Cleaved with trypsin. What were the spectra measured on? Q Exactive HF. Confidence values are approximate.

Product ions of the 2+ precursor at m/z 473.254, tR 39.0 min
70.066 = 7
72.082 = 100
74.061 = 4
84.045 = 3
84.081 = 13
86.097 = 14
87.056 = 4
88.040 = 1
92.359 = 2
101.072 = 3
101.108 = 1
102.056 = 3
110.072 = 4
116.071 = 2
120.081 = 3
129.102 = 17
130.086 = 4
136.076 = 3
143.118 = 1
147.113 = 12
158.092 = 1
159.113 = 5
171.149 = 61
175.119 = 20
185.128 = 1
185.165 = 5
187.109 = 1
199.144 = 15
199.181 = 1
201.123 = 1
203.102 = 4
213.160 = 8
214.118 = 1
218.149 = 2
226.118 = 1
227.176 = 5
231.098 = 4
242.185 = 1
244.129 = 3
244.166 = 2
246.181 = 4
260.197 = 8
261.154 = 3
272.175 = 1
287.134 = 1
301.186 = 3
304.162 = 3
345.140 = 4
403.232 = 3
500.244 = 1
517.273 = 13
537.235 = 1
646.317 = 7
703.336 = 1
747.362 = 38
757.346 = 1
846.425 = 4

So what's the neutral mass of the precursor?
It is 944.493 Da, since (m/z − 1.00728) × 2 gives that value.

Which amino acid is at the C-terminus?
R (arginine).

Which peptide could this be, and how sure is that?
VVTENVER [secure, 99%]

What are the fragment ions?
175.12 (y(1)), 304.16 (y(2)), 403.23 (y(3)), 517.27 (y(4)), 646.32 (y(5)), 747.36 (y(6)), 846.43 (y(7)), 199.14 (b(2)), 158.09 (y(1)-NH3), 287.13 (y(2)-NH3), 500.24 (y(4)-NH3), 171.15 (a(2)), 201.12 (internal-VT), 203.10 (internal-TE-CO), 214.12 (internal-NV), 231.10 (internal-TE), 345.14 (internal-TEN), 72.08 (Imm-V), 74.06 (Imm-T), 84.05 (Imm-E-H2O), 87.06 (Imm-N), 102.06 (Imm-E)

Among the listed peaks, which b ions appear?
b2.

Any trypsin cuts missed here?
No.

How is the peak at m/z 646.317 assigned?
m/z 646.317 is y(5): the last 5 residues (ENVER), charge 1+.

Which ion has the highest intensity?
m/z 72.082: Imm-V, the immonium ion of valine.